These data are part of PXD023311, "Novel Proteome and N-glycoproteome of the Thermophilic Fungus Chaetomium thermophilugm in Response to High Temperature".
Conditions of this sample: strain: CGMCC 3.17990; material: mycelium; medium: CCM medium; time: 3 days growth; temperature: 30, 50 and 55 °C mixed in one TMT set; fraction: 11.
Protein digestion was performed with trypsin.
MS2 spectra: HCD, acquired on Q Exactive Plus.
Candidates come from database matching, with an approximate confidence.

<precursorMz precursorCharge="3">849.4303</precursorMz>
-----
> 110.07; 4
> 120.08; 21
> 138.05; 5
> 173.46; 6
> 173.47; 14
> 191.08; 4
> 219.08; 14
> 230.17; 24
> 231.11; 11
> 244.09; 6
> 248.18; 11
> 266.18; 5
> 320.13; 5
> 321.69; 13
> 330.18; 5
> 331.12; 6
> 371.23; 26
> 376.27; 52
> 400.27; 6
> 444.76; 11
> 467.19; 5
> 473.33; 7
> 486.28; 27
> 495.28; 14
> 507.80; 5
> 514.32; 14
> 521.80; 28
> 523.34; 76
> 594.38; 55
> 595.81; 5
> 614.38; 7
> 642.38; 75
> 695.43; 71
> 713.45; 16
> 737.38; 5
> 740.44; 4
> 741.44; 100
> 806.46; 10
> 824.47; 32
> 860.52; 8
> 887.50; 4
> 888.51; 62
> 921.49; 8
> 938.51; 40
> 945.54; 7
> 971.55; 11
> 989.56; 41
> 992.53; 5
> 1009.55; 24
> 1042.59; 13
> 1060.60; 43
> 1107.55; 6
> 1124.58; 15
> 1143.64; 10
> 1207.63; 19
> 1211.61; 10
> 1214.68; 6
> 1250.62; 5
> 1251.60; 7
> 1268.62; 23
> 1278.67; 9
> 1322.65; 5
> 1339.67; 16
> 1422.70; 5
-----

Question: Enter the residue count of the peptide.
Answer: A total of 20 residues.

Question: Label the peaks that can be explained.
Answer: 120.08: F immonium, 191.08: internal AM(ox)-CO, 219.08: internal AM(ox), 230.17: cleaved tag, 244.09: internal NE, 320.13: internal TAM(ox), 331.12: internal AGSD, 376.27: y1, 400.27: b2, 467.19: internal FTAM(ox), 514.32: b3, 523.34: y2, 594.38: y3, 614.38: a4, 642.38: b4, 695.43: y4, 713.45: a5, 741.44: b5, 806.46: y5-H2O, 824.47: y5, 860.52: a6, 888.51: b6, 921.49: y6-NH3, 938.51: y6, 971.55: b7-H2O, 989.56: b7, 992.53: y7-NH3, 1009.55: y7, 1042.59: b8-H2O, 1060.60: b8, 1107.55: y8-NH3, 1124.58: y8, 1143.64: b9-CH4SO, 1207.63: b9, 1211.61: y9, 1214.68: b10-CH4SO, 1250.62: y10-H2O, 1251.60: y10-NH3, 1268.62: y10, 1278.67: b10, 1322.65: y11-NH3, 1339.67: y11, 1422.70: y12-CH4SO

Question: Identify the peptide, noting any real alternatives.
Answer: (tmt)-GLNQVFTAM(ox)AGSDANETAFK(tmt)
Match confidence: 0.90
Other contenders: n/a

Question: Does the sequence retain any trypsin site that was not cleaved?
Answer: None.

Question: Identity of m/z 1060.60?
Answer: It is b8 at m/z 1060.60: the first 8 residues (GLNQVFTA), charge 1+.